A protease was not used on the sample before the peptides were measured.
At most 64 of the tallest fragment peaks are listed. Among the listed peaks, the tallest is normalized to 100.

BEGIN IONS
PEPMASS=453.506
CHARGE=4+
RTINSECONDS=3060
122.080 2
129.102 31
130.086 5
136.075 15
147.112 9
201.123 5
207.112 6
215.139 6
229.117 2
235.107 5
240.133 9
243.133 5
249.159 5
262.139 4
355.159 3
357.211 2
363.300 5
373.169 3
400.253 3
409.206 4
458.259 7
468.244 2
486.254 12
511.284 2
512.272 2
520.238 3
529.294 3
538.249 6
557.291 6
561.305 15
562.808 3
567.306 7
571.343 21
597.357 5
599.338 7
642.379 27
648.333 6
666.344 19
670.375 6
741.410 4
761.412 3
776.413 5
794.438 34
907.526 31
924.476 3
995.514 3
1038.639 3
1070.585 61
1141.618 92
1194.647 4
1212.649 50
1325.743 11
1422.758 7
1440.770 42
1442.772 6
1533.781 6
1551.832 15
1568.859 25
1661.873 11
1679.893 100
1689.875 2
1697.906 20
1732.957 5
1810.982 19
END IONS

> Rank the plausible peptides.
IEKDIAAYIKKEFDK
Certainty: 0.99
Could also be: none

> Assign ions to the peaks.
147.112 is y1; 262.139 is y2; 409.206 is y3; 538.249 is y4; 666.344 is y5; 794.438 is y6; 907.526 is y7; 1070.585 is y8; 1141.618 is y9; 1212.649 is y10; 1325.743 is y11; 1440.770 is y12; 1568.859 is y13; 1697.906 is y14; 243.133 is b2; 486.254 is b4; 599.338 is b5; 670.375 is b6; 741.410 is b7; 129.102 is y1-H2O; 130.086 is y1-NH3; 520.238 is y4-H2O; 648.333 is y5-H2O; 1194.647 is y10-H2O; 1422.758 is y12-H2O; 1551.832 is y13-NH3; 1679.893 is y14-H2O; 468.244 is b4-H2O; 215.139 is a2; 458.259 is a4; 571.343 is a5; 642.379 is a6; 1810.982 is p; 201.123 is DI-CO internal; 207.112 is AY-CO internal; 229.117 is DI internal; 235.107 is AY internal; 355.159 is EKD-H2O internal; 357.211 is KDI internal; 373.169 is EKD internal; 136.075 is immonium Y

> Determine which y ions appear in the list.
y1, y2, y3, y4, y5, y6, y7, y8, y9, y10, y11, y12, y13 and y14.

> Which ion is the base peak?
m/z: 1679.893 | Ion: y14-H2O | Description: the last 14 residues (EKDIAAYIKKEFDK), charge 1+ after loss of water

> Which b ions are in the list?
b2, b4, b5, b6 and b7.

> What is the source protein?
Dynein light chain 2, cytoplasmic (DYNLL2, Q3MHR3), residues 34 to 48.